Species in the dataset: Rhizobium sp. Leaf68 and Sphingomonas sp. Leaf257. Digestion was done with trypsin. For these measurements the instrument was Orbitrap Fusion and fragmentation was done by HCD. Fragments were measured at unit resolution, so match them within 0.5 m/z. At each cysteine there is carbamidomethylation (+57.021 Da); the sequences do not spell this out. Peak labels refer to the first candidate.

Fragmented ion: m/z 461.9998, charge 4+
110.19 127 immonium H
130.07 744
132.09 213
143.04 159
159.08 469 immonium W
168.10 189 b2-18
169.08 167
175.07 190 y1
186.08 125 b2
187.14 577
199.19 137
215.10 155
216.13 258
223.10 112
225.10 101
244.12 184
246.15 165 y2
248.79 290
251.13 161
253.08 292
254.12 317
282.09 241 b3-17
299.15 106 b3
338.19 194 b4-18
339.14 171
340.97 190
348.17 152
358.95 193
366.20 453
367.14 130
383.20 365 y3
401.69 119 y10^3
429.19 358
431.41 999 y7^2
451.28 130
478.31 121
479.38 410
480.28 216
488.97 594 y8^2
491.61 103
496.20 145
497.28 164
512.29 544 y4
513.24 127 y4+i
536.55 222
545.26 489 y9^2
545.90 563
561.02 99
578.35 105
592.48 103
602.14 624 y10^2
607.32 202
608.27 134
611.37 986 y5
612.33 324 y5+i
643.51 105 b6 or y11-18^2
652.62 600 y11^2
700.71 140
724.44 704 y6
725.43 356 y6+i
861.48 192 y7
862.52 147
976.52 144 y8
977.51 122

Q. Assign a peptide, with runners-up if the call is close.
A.
#1 QGIGWTLLDHLVEHAR	very high

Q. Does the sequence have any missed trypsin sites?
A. There are none.